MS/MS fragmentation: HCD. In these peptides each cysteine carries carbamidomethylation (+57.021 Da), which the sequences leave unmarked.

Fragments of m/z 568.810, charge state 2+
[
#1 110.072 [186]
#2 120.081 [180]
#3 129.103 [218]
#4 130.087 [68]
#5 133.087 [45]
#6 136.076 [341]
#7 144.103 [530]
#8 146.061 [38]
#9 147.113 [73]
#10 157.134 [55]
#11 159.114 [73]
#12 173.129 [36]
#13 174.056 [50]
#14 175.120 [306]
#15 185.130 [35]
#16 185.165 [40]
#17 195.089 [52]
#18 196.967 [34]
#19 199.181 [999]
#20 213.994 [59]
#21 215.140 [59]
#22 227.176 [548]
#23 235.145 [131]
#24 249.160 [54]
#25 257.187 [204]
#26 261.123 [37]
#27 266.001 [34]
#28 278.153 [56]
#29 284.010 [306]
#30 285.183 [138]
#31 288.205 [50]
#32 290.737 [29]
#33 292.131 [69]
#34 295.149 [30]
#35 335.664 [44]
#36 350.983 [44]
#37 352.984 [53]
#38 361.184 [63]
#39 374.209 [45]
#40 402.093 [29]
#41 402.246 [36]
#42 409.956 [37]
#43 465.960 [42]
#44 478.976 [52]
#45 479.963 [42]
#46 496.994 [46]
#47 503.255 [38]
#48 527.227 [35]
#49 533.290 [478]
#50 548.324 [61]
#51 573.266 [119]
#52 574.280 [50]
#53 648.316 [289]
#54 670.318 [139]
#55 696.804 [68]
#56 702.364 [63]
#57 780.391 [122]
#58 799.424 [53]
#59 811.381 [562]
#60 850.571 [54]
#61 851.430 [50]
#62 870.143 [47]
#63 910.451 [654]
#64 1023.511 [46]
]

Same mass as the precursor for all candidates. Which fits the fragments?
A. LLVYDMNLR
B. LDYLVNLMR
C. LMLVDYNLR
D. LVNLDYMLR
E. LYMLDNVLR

A - LLVYDMNLR. b and y ion matches: 8 for A, 3 for B, 4 for C, 3 for D and 3 for E.

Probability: 99%
What each peak is:
m/z 175.120: y1
m/z 288.205: y2
m/z 402.246: y3
m/z 533.290: y4
m/z 648.316: y5
m/z 811.381: y6
m/z 910.451: y7
m/z 227.176: b2
m/z 199.181: a2
m/z 136.076: Imm-Y